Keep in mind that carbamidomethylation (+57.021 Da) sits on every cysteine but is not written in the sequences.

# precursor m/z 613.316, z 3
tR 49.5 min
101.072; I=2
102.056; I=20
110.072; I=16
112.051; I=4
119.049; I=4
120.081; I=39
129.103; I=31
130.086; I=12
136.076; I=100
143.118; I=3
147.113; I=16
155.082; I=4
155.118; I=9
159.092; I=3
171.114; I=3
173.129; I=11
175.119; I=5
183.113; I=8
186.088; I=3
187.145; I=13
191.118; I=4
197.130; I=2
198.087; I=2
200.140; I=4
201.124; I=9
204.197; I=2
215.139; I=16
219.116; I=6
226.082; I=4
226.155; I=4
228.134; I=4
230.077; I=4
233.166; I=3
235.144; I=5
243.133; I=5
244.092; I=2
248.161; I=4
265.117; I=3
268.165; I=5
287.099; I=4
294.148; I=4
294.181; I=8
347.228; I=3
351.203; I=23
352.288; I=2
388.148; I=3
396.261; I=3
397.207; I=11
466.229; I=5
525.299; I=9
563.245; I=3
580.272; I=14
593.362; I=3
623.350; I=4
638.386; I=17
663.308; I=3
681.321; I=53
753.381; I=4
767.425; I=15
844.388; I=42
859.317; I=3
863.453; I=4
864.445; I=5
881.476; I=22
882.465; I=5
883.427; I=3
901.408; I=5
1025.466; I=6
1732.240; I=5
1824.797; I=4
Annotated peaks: {"147.113": "y1 +K", "294.181": "y2 +F", "351.203": "y3 +G", "466.229": "y4 +D", "580.272": "y5 +N", "681.321": "y6 +T", "844.388": "y7 +Y", "226.155": "b2 +KP", "396.261": "b4 +GI", "525.299": "b5 +E", "638.386": "b6 +L", "767.425": "b7 +E", "881.476": "b8 +N", "129.103": "y1-H2O", "130.086": "y1-NH3", "563.245": "y5-NH3", "663.308": "y6-H2O", "864.445": "b8-NH3", "143.118": "int(GI-CO)", "155.082": "int(PG)", "171.114": "int(GI)", "200.140": "int(NL-CO)", "215.139": "int(IE-CO)", "226.082": "int(EN-H2O)", "228.134": "int(NL)", "230.077": "int(ND)", "243.133": "int(IE)", "244.092": "int(EN)", "265.117": "int(YT)", "268.165": "int(PGI)", "287.099": "int(NDG)", "388.148": "int(TNDG)", "397.207": "int(PGIE)", "102.056": "imm(E)", "120.081": "imm(F)", "136.076": "imm(Y)"}
Interpretation: KPGIELENLYTNDGFK
Conf.: 99%
Runners-up: -
Modified residues: none
Molecular formula: C83H128N20O27
Monoisotopic mass: 1836.9258 Da
Matched intensity: 75%
Cleavages seen: 13 of 15
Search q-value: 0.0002
Measured neutral mass: 1836.926 Da

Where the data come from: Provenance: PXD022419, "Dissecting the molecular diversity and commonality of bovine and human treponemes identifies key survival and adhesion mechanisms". Experimental condition: organism: Treponema pedis; material: cell pellet. Protease for the digest: trypsin. Instrument | Q Exactive.